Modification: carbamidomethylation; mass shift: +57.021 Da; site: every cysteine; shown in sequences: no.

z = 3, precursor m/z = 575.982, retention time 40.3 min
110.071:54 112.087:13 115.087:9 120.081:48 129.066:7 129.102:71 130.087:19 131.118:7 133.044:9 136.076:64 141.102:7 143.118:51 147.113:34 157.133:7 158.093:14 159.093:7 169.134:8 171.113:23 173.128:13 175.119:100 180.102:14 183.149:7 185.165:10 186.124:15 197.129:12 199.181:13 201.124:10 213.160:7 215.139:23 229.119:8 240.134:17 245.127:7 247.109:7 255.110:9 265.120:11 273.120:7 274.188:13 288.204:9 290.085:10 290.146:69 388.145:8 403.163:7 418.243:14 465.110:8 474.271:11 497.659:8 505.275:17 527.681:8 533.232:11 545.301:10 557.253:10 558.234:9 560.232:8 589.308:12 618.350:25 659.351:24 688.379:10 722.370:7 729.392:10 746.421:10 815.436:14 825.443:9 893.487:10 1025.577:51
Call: AVLCEKPLGVNAAEVR (prob. 99%)
Calculated monoisotopic mass: 1724.9243 Da; Bonds covered: 8 of 15; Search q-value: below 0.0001; Protein: Trans-1,2-dihydrobenzene-1,2-diol dehydrogenase (DHDH, Q9TV70); Protein positions: 86-101; Precursor neutral mass: 1724.924 Da
Matched peaks: 175.119 y1; 143.118 a2; 1025.577 y10; 659.351 y6; 171.113 b2; 158.093 y1-NH3; 815.436 y8; 112.087 imm R-NH3; 274.188 y2; 474.271 y4; 545.301 y5; 893.487 b8-H2O; 133.044 imm C(cam); 403.163 internal LCE

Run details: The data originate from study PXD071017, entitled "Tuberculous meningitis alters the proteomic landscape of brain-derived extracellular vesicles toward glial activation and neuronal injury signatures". Taxon: Oryctolagus cuniculus. Experimental condition: material: brain-derived extracellular vesicles. Digest: trypsin. The instrument was Orbitrap Exploris 240.